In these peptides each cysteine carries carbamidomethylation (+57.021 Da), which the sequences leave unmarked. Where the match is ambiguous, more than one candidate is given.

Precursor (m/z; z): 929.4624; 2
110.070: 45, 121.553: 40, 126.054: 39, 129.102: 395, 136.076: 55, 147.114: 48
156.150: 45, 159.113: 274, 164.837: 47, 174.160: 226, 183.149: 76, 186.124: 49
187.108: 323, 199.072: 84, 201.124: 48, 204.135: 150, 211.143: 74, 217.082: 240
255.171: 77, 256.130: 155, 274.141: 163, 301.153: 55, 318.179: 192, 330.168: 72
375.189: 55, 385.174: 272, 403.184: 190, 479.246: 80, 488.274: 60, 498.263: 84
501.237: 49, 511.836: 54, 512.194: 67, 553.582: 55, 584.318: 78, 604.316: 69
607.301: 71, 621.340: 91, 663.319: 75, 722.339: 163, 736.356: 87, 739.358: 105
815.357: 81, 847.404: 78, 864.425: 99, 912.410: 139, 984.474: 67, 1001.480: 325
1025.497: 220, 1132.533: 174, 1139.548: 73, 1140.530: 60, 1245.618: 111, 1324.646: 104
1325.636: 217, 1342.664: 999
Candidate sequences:
* SVSELPIMHQDW[Trp->Kynurenin]LNGK	strong, 90%
Chemical formula: C81H128N22O26S | Theoretical neutral mass: 1856.9091 Da | Precursor mass error: +0.6 ppm | Matched intensity: 76% | Cleavages seen: 13 of 15 | Residues the ladder does not order: S1-V2, W12-L13
Assigned peaks:
110.07,imm H
129.10,y1-18
147.11,y1
159.11,a2
183.15,int. LP-28
186.12,y2-18
187.11,b2
199.07,int. SE-18
204.14,y2
211.14,int. LP
217.08,int. SE
256.13,b3-18
274.14,b3
301.15,y3-17
318.18,y3
330.17,int. SEL
375.19,a4
385.17,b4-18
403.18,b4
479.25,int. PIMH
498.26,b5-18
512.19,int. MHQD
604.32,y5-17
607.30,int. PIMHQ
621.34,y5
663.32,y11-17(2+)
736.36,y6
847.40,y7-17
864.43,y7
1001.48,y8
1132.53,y9
1245.62,y10
1324.65,y11-18
1325.64,y11-17
1342.66,y11

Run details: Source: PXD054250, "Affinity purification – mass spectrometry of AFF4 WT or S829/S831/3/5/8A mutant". Taxonomy: Homo sapiens. Experimental condition: strain: HEK293T; material: cells; treatment: insulin; dose: 100 nM; time: 30 min; extract: anti-FLAG immunoprecipitation. Proteolysis was carried out with trypsin. Recorded on Orbitrap Fusion Lumos. Note that fragments of known charge are reported as if singly charged.